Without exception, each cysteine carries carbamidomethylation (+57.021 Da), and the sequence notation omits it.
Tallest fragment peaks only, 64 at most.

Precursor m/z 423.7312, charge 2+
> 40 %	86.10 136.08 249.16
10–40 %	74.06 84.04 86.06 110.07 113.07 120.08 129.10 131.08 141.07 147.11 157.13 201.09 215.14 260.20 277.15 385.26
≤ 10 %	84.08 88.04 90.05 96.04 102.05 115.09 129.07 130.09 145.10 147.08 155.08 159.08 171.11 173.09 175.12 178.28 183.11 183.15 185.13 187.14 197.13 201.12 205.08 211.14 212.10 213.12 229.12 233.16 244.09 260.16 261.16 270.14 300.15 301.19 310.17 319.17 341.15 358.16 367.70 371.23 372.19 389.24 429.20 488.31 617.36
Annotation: 147.11 y1 +K, 260.20 y2 +L, 389.24 y3 +E, 488.31 y4 +V, 617.36 y5 +E, 159.08 b2 +GT, 129.10 y1-H2O, 130.09 y1-NH3, 371.23 y3-H2O, 141.07 b2-H2O, 212.10 b3-H2O, 341.15 b4-H2O, 131.08 a2, 300.15 int AEV, 358.16 int EVE, 429.20 int AEVE, 74.06 T immonium, 84.04 E-H2O immonium, 84.08 K-NH3 immonium, 86.10 L/I immonium, 102.05 E immonium
Leading candidate: GTAEVELK
Assignment confidence: 99%
Competing matches: none close
Formula: C36H63N9O14 | Mass error: -1.9 ppm | Backbone bonds with an ion: 6 of 7 | Precursor neutral mass: 845.448 Da | Stretches of unproven order: G1-T2

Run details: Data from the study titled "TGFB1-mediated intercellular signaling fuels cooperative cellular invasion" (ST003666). The material is from Homo sapiens. Sample conditions: material: conditioned medium; strain: follower subpopulation. The protein sample was treated with trypsin for digestion. Mass spectrometer: Thermo Orbitrap Fusion Lumos Tribrid. Fragmentation method: HCD.